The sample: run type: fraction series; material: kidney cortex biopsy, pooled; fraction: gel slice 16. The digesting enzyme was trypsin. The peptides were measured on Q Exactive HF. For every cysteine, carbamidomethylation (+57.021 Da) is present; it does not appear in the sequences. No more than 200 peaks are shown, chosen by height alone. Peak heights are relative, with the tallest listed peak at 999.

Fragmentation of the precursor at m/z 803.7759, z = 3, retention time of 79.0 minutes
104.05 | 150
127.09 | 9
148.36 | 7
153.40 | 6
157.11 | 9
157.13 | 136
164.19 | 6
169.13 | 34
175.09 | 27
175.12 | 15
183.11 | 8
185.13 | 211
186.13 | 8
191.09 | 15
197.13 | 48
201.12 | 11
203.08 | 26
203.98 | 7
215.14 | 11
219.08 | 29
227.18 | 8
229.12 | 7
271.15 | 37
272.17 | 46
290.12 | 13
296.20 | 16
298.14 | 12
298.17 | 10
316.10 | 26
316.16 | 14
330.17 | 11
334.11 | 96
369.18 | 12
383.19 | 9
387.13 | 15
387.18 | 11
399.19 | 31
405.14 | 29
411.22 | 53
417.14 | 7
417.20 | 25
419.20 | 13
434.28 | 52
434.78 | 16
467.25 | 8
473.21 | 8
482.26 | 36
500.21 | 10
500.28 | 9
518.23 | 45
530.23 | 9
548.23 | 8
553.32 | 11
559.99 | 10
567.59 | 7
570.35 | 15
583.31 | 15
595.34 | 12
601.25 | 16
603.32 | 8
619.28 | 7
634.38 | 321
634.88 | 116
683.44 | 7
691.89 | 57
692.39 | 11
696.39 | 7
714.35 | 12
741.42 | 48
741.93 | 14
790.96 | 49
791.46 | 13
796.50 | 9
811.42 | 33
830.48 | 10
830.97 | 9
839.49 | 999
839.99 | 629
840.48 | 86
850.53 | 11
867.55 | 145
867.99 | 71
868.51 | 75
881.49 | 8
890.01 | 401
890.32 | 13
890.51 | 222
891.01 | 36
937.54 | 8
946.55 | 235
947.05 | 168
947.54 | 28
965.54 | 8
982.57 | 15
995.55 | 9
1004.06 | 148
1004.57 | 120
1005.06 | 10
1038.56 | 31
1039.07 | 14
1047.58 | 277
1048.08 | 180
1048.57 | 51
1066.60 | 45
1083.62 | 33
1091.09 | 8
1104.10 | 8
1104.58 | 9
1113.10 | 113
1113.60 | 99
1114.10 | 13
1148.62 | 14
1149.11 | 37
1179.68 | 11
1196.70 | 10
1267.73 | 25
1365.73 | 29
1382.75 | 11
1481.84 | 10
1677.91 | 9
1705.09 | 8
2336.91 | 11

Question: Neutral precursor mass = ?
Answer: 2408.306 Da [(m/z − 1.00728) × 3].

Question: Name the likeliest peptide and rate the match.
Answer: LAMSDLTPVVDAITDALLAARPR
Estimated confidence: 99%

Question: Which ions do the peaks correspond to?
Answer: 839.49 -> y16++, 839.99 -> y16++ isotope, 890.01 -> y17++, 634.38 -> y12++, 1047.58 -> y20++, 946.55 -> y18++, 890.51 -> y17++ isotope, 185.13 -> b2, 1048.08 -> y20++ isotope, 947.05 -> y18++ isotope, 104.05 -> Imm-M, 1004.06 -> y19++, 867.55 -> y8, 157.13 -> a2, 1004.57 -> y19++ isotope, 634.88 -> y12++ isotope, 1113.10 -> y21++, 1113.60 -> y21++ isotope, 334.11 -> int(MSD), 840.48 -> y16++ 2nd isotope, 691.89 -> y13++, 411.22 -> int(PVVD), 434.28 -> y8++, 1048.57 -> y20++ 2nd isotope, 790.96 -> y15++, 197.13 -> int(PV), 741.42 -> y14++, 272.17 -> y2, 518.23 -> b5, 1066.60 -> y10-NH3, 482.26 -> int(PVVDA), 891.01 -> y17++ 2nd isotope, 169.13 -> int(PV-CO), 1083.62 -> y10, 1038.56 -> y20-H2O++, 1365.73 -> y13-NH3, 405.14 -> int(AMSD), 219.08 -> int(MS), 175.09 -> int(AM-CO), 316.10 -> int(MSD-H2O), 203.08 -> int(AM), 1267.73 -> y12, 417.20 -> int(SDLT), 434.78 -> y8++ isotope, 296.20 -> int(PVV), 570.35 -> y5, 982.57 -> y9, 191.09 -> int(MS-CO), 175.12 -> y1, 1039.07 -> y20-H2O++ isotope, 1148.62 -> y22++, 741.93 -> y14++ isotope, 290.12 -> int(AMS), 1114.10 -> y21++ 2nd isotope, 791.46 -> y15++ isotope, 714.35 -> b7-H2O, 595.34 -> int(PVVDAI), 330.17 -> int(DLT), 215.14 -> int(LT), 692.39 -> y13++ isotope, 1179.68 -> y11-NH3, 850.53 -> y8-NH3, 553.32 -> y5-NH3, 201.12 -> int(DL-CO), 1196.70 -> y11, 1481.84 -> y14, 298.17 -> int(TPV), 830.48 -> y16-H2O++, 1005.06 -> y19++ 2nd isotope, 995.55 -> y19-NH3++, 830.97 -> y16-NH3++, 1104.58 -> y21-NH3++, 1104.10 -> y21-H2O++, 227.18 -> int(LL), 186.13 -> b2 isotope, 965.54 -> y9-NH3, 937.54 -> y18-H2O++, 881.49 -> y17-NH3++, 229.12 -> int(DL), 683.44 -> y6

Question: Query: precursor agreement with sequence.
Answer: Taking 803.7772 as the calculated m/z, the error equals -1.6 ppm.

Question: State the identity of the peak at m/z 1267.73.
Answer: Identity of m/z 1267.73: y12 - the last 12 residues (AITDALLAARPR), charge 1+.